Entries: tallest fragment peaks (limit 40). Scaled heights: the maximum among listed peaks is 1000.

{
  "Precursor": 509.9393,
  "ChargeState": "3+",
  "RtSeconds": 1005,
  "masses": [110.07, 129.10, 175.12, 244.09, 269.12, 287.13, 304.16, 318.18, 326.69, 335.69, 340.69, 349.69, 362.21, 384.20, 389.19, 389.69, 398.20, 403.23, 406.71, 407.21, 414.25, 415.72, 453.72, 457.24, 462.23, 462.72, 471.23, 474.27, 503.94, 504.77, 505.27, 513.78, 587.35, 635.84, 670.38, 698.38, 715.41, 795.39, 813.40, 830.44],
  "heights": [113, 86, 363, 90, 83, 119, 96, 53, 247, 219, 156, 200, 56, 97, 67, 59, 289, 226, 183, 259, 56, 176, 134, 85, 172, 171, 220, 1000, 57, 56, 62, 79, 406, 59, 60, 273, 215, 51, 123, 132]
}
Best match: EKRFHDQIAVER
Probability: 0.99
Mods: none | Molecular formula: C66H106N22O20 | Precursor mass error: +0.5 ppm | Bonds covered: 9 of 11 | Stretches of unproven order: E1-K2, F4-H5
Explained peaks: 110.07 immonium H, 175.12 y1, 244.09 int(DQ), 287.13 y2-NH3, 304.16 y2, 340.69 b5-H2O²⁺, 349.69 b5²⁺, 398.20 b6-H2O²⁺, 403.23 y3, 407.21 b6²⁺, 414.25 b3, 457.24 y4-NH3, 462.23 b7-H2O²⁺, 462.72 b7-NH3²⁺, 471.23 b7²⁺, 474.27 y4, 503.94 p-H2O³⁺, 587.35 y5, 635.84 y10²⁺, 670.38 a5, 698.38 b5, 715.41 y6, 795.39 b6-H2O, 813.40 b6, 830.44 y7

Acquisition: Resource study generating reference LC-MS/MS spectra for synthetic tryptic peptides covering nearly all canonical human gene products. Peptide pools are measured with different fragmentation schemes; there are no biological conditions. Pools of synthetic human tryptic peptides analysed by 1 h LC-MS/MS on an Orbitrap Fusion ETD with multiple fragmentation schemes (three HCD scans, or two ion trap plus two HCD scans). Conditions of this sample: run type: standard. Fragmentation method: HCD. No biological sample was used; the peptides were synthesised.